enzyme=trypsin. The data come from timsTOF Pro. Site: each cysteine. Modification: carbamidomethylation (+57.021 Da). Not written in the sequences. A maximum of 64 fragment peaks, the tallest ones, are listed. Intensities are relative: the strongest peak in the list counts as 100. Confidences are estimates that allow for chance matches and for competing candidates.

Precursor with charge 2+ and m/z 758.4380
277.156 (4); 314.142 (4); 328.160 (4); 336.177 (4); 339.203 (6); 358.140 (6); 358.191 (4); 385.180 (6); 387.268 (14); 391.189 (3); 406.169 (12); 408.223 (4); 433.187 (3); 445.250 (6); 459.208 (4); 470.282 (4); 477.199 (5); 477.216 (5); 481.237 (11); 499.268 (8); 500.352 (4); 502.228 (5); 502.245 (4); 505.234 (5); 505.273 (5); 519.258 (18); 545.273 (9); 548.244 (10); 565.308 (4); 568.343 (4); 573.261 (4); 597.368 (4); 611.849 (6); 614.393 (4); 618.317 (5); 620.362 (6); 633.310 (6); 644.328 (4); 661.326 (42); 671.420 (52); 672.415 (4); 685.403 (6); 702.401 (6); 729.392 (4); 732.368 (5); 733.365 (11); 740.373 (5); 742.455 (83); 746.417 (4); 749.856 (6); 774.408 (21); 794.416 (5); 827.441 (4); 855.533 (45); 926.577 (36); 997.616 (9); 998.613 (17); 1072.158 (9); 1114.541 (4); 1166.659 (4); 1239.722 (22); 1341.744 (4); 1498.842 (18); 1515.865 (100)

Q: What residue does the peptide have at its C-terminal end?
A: Arginine, R.

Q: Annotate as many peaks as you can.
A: 387.268 y3 +IVR, 500.352 y4 +I, 614.393 y5 +N, 671.420 y6 +G, 742.455 y7 +A, 855.533 y8 +I, 926.577 y9 +A, 997.616 y10 +A, 1239.722 y13 +GGQ, 620.362 y13++, 277.156 b2 +IY, 519.258 b5 +GGQ, 661.326 b7 +AA, 774.408 b8 +I, 1341.744 b14, 597.368 y5-NH3, 611.849 y13-NH3++, 502.228 b5-NH3, 573.261 b6-NH3, 827.441 b9-H2O, 746.417 a8, 1515.865 prec, 328.160 internal GQAA, 406.169 internal YGGQ

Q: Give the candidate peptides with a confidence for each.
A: IYGGQAAIAGNIIVR
ID confidence: confident, 99%

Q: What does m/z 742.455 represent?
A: That's y7 at m/z 742.455, in other words the last 7 residues (AGNIIVR), charge 1+.